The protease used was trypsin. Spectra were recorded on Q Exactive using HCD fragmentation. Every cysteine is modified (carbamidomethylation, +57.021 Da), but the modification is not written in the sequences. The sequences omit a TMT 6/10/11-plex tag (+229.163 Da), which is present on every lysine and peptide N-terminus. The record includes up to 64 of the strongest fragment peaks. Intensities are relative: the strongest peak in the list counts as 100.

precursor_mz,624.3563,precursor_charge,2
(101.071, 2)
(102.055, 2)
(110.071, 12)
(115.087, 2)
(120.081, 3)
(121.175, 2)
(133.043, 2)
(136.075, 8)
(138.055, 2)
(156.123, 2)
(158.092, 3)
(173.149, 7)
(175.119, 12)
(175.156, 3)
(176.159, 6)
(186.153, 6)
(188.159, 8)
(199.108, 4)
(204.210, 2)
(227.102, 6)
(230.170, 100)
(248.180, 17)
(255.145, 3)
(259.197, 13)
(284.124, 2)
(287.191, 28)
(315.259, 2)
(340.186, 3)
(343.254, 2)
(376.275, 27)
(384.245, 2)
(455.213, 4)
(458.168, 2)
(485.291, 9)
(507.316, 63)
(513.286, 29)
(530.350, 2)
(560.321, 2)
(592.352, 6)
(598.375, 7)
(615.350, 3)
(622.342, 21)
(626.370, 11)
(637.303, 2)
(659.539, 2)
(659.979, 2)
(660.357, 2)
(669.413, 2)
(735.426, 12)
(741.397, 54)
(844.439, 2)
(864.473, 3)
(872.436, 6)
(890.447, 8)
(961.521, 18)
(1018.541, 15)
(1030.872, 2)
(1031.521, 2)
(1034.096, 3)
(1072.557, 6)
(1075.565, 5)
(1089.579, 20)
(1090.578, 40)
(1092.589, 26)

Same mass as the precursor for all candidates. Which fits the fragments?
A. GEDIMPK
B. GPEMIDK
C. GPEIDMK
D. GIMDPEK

Candidate C.

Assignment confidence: 99%
Interpreted peaks: 102.055 imm. E, 199.108 internal PE-CO, 227.102 internal PE, 230.170 cleaved tag, 259.197 a1, 287.191 b1, 340.186 internal PEI, 376.275 y1, 384.245 b2, 455.213 internal PEID, 485.291 a3, 507.316 y2, 513.286 b3, 598.375 a4, 615.350 prec-H2O++, 622.342 y3, 626.370 b4, 735.426 y4, 741.397 b5, 844.439 a6, 864.473 y5, 872.436 b6, 961.521 y6